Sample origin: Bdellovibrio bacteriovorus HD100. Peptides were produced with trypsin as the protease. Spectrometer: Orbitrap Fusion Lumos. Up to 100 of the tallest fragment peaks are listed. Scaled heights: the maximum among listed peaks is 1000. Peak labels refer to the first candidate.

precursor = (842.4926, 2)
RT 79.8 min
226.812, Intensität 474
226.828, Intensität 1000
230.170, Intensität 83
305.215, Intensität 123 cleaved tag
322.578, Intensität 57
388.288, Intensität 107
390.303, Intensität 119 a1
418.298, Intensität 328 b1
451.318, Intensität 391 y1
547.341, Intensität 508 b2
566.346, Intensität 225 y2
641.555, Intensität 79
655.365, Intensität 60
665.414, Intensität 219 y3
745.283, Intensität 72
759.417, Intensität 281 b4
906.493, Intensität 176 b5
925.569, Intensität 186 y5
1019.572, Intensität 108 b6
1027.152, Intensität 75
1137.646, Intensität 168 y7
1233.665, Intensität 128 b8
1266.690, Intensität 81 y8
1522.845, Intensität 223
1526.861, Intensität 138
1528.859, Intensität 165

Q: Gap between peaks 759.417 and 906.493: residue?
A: Taking the difference yields 147.076, in agreement with phenylalanine (F), residue mass 147.068.

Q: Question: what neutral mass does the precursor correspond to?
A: From (m/z − 1.00728) × 2 we get 1682.971 Da.

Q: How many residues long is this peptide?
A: Residues: 9.

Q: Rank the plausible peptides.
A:
1) [TMTpro]-LEPDFIVDK[TMTpro] (99%)

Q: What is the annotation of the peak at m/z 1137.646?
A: The ion at m/z 1137.646 is y7, corresponding to the last 7 residues (PDFIVDK), charge 1+.